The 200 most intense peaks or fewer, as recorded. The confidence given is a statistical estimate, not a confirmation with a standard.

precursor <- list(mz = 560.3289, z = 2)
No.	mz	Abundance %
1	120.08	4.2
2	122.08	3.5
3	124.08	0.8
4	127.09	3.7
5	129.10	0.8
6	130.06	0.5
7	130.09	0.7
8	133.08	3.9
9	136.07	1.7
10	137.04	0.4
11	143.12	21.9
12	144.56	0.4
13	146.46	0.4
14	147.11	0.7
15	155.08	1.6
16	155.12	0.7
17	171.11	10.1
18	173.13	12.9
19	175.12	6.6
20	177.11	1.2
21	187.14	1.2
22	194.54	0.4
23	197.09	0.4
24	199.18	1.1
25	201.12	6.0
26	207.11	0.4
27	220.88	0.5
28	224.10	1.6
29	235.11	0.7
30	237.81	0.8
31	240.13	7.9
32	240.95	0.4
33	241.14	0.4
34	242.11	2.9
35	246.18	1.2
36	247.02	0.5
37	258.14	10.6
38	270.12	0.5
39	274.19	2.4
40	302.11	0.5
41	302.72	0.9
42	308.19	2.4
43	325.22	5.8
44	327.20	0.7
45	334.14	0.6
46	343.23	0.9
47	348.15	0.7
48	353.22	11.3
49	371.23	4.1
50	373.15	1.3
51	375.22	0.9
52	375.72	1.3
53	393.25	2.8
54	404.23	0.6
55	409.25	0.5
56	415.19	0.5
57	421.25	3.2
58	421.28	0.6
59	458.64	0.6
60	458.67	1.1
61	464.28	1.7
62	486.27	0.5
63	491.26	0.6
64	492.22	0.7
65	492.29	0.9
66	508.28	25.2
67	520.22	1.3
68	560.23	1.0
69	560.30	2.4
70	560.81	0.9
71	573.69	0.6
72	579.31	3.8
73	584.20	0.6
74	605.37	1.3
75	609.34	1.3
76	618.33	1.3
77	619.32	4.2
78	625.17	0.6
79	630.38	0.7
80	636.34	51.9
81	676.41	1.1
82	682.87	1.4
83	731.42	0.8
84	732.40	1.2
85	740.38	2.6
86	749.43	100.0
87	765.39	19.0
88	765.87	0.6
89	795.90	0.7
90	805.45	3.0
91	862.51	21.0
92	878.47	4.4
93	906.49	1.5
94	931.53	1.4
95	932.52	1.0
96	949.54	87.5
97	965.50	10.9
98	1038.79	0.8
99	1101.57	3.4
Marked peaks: 749.43 -> y6 | 949.54 -> y8 | 636.34 -> y5 | 508.28 -> y4 | 143.12 -> a2 | 862.51 -> y7 | 173.13 -> internal-IS-CO | 353.22 -> b4-H2O | 258.14 -> b3 | 171.11 -> b2 | 240.13 -> b3-H2O | 175.12 -> y1 | 201.12 -> internal-IS | 619.32 -> y5-NH3 | 120.08 -> imm F | 371.23 -> b4 | 421.25 -> y3 | 274.19 -> y2 | 931.53 -> y8-H2O | 618.33 -> y5-H2O | 732.40 -> y6-NH3 | 932.52 -> y8-NH3 | 375.22 -> y6²⁺ | 343.23 -> a4 | 731.42 -> y6-H2O | 235.11 -> internal-SF | 404.23 -> y3-NH3 | 491.26 -> y4-NH3 | 241.14 -> b3-H2O iso1 | 207.11 -> internal-SF-CO
Proposed peptide: GISILQSFVR - 99%
Modifications: none
Calculated mass: 1118.6448 Da
Share of listed intensity explained: 77%
Bond coverage: 8 of 9
Measured neutral mass: 1118.643 Da
Stretches of unproven order: G1-I2

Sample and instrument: Sample origin: Arabidopsis thaliana. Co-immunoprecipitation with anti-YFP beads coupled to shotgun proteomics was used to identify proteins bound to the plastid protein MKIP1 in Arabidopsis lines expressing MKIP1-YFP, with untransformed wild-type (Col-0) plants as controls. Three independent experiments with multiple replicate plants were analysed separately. Sample conditions: strain: Col-0; extract: anti-YFP co-immunoprecipitate. Digestion protease: trypsin. Acquisition instrument: Q Exactive. Charge deconvolution was applied to those fragments whose charge was readable.